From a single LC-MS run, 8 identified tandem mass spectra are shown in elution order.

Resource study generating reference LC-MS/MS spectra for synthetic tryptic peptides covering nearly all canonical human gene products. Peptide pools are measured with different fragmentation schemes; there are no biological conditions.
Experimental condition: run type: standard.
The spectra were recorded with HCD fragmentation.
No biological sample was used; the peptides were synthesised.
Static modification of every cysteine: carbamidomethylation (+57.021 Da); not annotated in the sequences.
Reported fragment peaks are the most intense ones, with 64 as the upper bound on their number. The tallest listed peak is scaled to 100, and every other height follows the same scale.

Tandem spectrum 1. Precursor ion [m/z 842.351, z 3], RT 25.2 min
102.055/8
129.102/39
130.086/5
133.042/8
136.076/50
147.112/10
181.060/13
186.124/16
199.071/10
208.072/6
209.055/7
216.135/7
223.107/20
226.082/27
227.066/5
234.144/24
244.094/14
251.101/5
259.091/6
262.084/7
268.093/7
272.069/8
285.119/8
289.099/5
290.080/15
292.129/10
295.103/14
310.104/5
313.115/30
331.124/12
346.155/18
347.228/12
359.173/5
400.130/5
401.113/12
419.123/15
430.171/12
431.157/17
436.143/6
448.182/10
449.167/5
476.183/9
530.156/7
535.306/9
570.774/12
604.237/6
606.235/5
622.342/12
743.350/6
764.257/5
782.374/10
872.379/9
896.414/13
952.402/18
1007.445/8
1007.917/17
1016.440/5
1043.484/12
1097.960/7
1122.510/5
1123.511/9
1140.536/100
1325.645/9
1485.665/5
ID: ENSYQCEECGKPFNCSSTLSK
Conf.: almost certain, 99%
Backbone bonds with an ion: 16 of 20
Identified fragments: 102.055 is a1+, 129.102 is y1-H2O+, 130.086 is y1-NH3+, 133.042 is imm. C(cam), 136.076 is imm. Y, 147.112 is y1+, 186.124 is int. GK, 216.135 is y2-H2O+, 223.107 is int. SY-CO, 226.082 is b2-H2O+, 227.066 is b2-NH3+, 234.144 is y2+, 244.094 is b2+, 251.101 is int. SY, 259.091 is int. EE, 262.084 is int. CE-CO, 272.069 is int. CE-H2O, 289.099 is int. QC, 290.080 is int. CE, 292.129 is int. YQ, 313.115 is b3-H2O+, 331.124 is b3+, 346.155 is int. CGK, 347.228 is y3+, 359.173 is int. PFN, 401.113 is int. CEE-H2O, 419.123 is int. CEE, 476.183 is b4-H2O+, 535.306 is y5+, 570.774 is y10++, 604.237 is b5-H2O+, 606.235 is int. PFNCS, 622.342 is y6+, 743.350 is y13++, 764.257 is b6-H2O+, 782.374 is y7+, 872.379 is y15++, 896.414 is y8+, 952.402 is y16++, 1007.445 is y17-H2O++, 1007.917 is y17-NH3++, 1016.440 is y17++, 1043.484 is y9+, 1097.960 is y18++, 1122.510 is y10-H2O+, 1123.511 is y10-NH3+, 1140.536 is y10+, 1325.645 is y12+, 1485.665 is y13+

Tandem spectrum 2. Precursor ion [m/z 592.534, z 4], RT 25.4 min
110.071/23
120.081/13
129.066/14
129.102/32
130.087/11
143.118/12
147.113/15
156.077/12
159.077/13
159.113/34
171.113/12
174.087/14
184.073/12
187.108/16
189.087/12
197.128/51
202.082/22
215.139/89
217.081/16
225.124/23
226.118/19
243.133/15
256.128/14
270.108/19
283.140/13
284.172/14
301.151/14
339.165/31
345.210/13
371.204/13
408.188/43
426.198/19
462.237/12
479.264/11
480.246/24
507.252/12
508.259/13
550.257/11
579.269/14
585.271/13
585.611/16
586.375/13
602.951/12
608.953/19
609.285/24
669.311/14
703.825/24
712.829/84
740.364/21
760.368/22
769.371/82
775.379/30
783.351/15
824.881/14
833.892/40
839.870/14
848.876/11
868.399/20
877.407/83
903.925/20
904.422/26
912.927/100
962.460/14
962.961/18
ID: ELNSVASELSARQEESEHSHK
Conf.: almost certain, 99%
Backbone bonds with an ion: 12 of 20
Identified fragments: 110.071 is imm. H, 129.102 is y1-H2O+, 130.087 is y1-NH3+, 143.118 is int. VA-CO, 147.113 is y1+, 159.077 is int. AS, 159.113 is int. SV-CO, 171.113 is int. VA, 174.087 is int. NS-CO, 184.073 is int. NS-H2O, 187.108 is int. SV, 189.087 is int. SE-CO, 202.082 is int. NS, 215.139 is a2+, 217.081 is int. SE, 225.124 is b2-H2O+, 243.133 is b2+, 283.140 is int. NSV-H2O, 284.172 is y2+, 301.151 is int. NSV, 339.165 is b3-H2O+, 371.204 is y3+, 426.198 is b4-H2O+, 508.259 is y4+, 585.271 is y15+++, 585.611 is y15+++ iso1, 608.953 is y16+++, 609.285 is y16+++ iso1, 669.311 is y11++, 703.825 is y12-H2O++, 712.829 is y12++, 760.368 is y13-H2O++, 769.371 is y13++, 824.881 is y14-H2O++, 833.892 is y14++, 868.399 is y15-H2O++, 877.407 is y15++, 903.925 is y16-H2O++, 904.422 is y16-H2O++ iso1, 912.927 is y16++, 962.460 is y17++, 962.961 is y17++ iso1

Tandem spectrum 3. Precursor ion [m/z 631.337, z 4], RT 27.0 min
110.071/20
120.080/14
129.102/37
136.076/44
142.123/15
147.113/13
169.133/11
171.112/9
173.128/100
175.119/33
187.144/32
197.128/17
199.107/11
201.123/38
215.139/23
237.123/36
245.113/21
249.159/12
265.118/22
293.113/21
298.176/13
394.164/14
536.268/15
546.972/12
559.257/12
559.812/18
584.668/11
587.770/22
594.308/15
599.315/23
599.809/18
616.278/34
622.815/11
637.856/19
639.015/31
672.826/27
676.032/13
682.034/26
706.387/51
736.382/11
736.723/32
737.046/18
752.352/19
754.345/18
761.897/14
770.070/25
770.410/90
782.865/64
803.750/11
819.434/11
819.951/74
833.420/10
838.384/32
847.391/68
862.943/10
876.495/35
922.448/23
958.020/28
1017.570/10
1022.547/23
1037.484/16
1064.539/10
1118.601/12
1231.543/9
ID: LTTYEYIVQHRPPQEAKGVHR
Conf.: almost certain, 99%
Backbone bonds with an ion: 12 of 20
Identified fragments: 110.071 is imm. H, 136.076 is imm. Y, 175.119 is y1+, 187.144 is a2+, 197.128 is b2-H2O+, 215.139 is b2+, 237.123 is int. TY-CO, 265.118 is int. TY, 293.113 is int. YE, 298.176 is b3-H2O+, 394.164 is int. TYE, 546.972 is y14+++, 559.812 is y10++, 584.668 is y15+++, 637.856 is y11++, 639.015 is y16+++, 682.034 is y17+++, 706.387 is y12++, 736.382 is y18+++, 761.897 is y13-NH3++, 770.070 is y19+++, 770.410 is y13++, 803.750 is y20+++, 819.951 is y14++, 876.495 is y15++, 958.020 is y16++, 1022.547 is y17++, 1118.601 is y10+

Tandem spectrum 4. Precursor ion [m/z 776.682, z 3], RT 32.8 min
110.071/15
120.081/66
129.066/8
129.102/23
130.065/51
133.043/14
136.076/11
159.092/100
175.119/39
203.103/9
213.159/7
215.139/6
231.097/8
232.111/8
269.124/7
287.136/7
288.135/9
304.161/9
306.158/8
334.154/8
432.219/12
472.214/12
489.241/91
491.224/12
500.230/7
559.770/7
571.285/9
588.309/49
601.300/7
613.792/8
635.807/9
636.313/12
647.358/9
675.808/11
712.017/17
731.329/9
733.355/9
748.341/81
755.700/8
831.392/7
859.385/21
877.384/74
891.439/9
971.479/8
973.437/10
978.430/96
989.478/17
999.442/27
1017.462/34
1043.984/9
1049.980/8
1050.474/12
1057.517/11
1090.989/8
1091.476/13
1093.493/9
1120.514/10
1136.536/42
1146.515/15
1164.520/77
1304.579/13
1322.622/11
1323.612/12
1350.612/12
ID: AGTGASREEGTFWTECVGQER
Conf.: almost certain, 99%
Backbone bonds with an ion: 15 of 20
Identified fragments: 120.081 is imm. F, 129.066 is b2+, 133.043 is imm. C(cam), 159.092 is imm. W, 175.119 is y1+, 203.103 is int. TE-CO, 231.097 is int. TE, 269.124 is b4-H2O+, 287.136 is b4+, 288.135 is int. WT, 304.161 is y2+, 306.158 is int. FW-CO, 334.154 is int. FW, 432.219 is y3+, 472.214 is y4-NH3+, 489.241 is y4+, 500.230 is b11-H2O++, 571.285 is y5-NH3+, 588.309 is y5+, 601.300 is b7+, 675.808 is b13++, 748.341 is y6+, 831.392 is a9+, 859.385 is b9+, 877.384 is y7+, 978.430 is y8+, 999.442 is b11-H2O+, 1017.462 is b11+, 1049.980 is y18++, 1050.474 is y18++ iso1, 1091.476 is y19-H2O++, 1136.536 is a12+, 1146.515 is b12-H2O+, 1164.520 is b12+, 1350.612 is b13+

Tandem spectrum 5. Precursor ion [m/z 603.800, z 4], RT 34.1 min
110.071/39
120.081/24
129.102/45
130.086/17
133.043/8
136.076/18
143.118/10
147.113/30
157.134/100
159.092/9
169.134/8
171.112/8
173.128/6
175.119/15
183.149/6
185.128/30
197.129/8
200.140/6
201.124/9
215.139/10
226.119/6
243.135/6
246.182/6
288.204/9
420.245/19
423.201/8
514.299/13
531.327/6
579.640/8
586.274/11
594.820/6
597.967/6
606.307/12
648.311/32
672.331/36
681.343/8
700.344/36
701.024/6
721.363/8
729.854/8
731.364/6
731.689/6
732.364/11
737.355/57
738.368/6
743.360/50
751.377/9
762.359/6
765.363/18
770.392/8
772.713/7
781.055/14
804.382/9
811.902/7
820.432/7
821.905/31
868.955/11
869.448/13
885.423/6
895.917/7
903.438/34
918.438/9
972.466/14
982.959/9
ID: ALEGVHYIADHLRSEDADSSVK
Conf.: almost certain, 99%
Backbone bonds with an ion: 14 of 21
Identified fragments: 110.071 is imm. H, 129.102 is y1-H2O+, 130.086 is y1-NH3+, 136.076 is imm. Y, 147.113 is y1+, 157.134 is a2+, 185.128 is b2+, 215.139 is int. LE-CO, 243.135 is int. LE, 246.182 is y2+, 420.245 is y4+, 423.201 is int. EGVH, 606.307 is y6+, 648.311 is y17+++, 672.331 is y12++, 681.343 is y18+++, 700.344 is y19+++, 729.854 is y13++, 743.360 is y20+++, 765.363 is y14++, 770.392 is b7+, 781.055 is y21+++, 821.905 is y15++, 903.438 is y16++

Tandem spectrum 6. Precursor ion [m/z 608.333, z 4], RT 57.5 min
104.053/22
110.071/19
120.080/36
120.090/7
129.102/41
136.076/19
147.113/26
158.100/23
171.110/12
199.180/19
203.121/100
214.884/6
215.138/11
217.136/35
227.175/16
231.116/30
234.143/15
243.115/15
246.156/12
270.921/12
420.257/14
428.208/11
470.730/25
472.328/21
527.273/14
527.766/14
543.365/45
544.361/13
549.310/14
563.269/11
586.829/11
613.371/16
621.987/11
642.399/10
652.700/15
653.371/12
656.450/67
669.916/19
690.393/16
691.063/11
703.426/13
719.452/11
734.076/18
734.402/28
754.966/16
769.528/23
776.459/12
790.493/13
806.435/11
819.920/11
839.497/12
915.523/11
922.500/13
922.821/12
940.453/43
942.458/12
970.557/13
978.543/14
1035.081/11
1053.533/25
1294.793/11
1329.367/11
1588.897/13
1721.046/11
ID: MVMIEEFKQGLAITHEILLSK
Conf.: highly likely, 90%
Backbone bonds with an ion: 7 of 20
Identified fragments: 104.053 is imm. M, 110.071 is imm. H, 120.080 is imm. F, 129.102 is y1-H2O+, 147.113 is y1+, 203.121 is a2+, 231.116 is b2+, 234.143 is y2+, 420.257 is y7++, 652.700 is y17+++, 690.393 is y18+++, 734.076 is y19+++, 839.497 is y7+, 978.543 is y17++, 1035.081 is y18++, 1294.793 is y12+

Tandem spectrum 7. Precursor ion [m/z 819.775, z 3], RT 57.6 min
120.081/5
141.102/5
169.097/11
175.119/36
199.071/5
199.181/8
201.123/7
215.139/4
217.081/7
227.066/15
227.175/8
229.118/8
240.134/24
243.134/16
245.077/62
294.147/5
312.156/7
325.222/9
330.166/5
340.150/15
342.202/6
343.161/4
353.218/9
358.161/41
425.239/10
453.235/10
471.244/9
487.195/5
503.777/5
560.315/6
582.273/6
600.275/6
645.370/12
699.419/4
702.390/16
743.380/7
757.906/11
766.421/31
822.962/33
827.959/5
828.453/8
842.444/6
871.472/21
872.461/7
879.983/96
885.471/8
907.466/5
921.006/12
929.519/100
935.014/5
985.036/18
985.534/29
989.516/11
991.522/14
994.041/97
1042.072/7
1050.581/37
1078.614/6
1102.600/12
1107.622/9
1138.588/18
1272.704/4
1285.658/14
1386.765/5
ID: EDLLEVNLQNGILFVNSRIDR
Conf.: almost certain, 99%
Backbone bonds with an ion: 12 of 20
Identified fragments: 120.081 is imm. F, 175.119 is y1+, 199.181 is int. LL-CO, 201.123 is int. DL-CO, 215.139 is int. LE-CO, 217.081 is a2+, 227.066 is b2-H2O+, 227.175 is int. LL, 229.118 is int. DL, 243.134 is int. LE, 245.077 is b2+, 330.166 is a3+, 340.150 is b3-H2O+, 342.202 is int. DLL, 343.161 is int. EVN, 358.161 is b3+, 453.235 is b4-H2O+, 471.244 is b4+, 503.777 is y8++, 560.315 is y9++, 582.273 is b5-H2O+, 645.370 is y11++, 702.390 is y12++, 743.380 is y6-NH3+, 757.906 is y13-NH3++, 766.421 is y13++, 822.962 is y14++, 842.444 is y7-NH3+, 871.472 is y15-NH3++, 879.983 is y15++, 921.006 is y16-NH3++, 929.519 is y16++, 985.036 is y17-H2O++, 985.534 is y17-NH3++, 989.516 is y8-NH3+, 994.041 is y17++, 1042.072 is y18-NH3++, 1050.581 is y18++, 1102.600 is y9-NH3+, 1272.704 is y11-NH3+

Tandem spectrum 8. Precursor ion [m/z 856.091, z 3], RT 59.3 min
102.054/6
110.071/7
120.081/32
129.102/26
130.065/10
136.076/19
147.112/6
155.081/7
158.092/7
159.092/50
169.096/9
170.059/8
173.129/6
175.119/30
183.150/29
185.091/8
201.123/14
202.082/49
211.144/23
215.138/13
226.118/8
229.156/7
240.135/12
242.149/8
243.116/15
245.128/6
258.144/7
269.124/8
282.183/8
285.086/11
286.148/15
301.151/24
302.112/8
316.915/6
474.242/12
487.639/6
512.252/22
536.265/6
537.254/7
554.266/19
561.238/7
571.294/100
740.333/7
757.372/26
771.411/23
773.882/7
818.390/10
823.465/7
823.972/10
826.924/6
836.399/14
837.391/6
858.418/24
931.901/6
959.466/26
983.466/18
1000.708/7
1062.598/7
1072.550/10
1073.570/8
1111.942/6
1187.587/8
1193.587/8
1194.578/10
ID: SNVMEKFFPIWDITTWPGNQR
Conf.: almost certain, 99%
Backbone bonds with an ion: 14 of 20
Identified fragments: 102.054 is imm. E, 120.081 is imm. F, 155.081 is int. PG, 158.092 is y1-NH3+, 159.092 is imm. W, 175.119 is y1+, 183.150 is int. PI-CO, 202.082 is b2+, 211.144 is int. PI, 215.138 is int. IT, 240.135 is int. EK-H2O, 245.128 is int. FP, 258.144 is int. EK, 269.124 is int. PGN, 286.148 is y5++, 301.151 is b3+, 302.112 is int. WD, 474.242 is y4+, 512.252 is int. PIWD, 554.266 is y5-NH3+, 561.238 is b5+, 571.294 is y5+, 740.333 is y6-NH3+, 757.372 is y6+, 818.390 is b7-H2O+, 836.399 is b7+, 858.418 is y7+, 959.466 is y8+, 983.466 is b8+, 1072.550 is y9+, 1187.587 is y10+, 1193.587 is b10+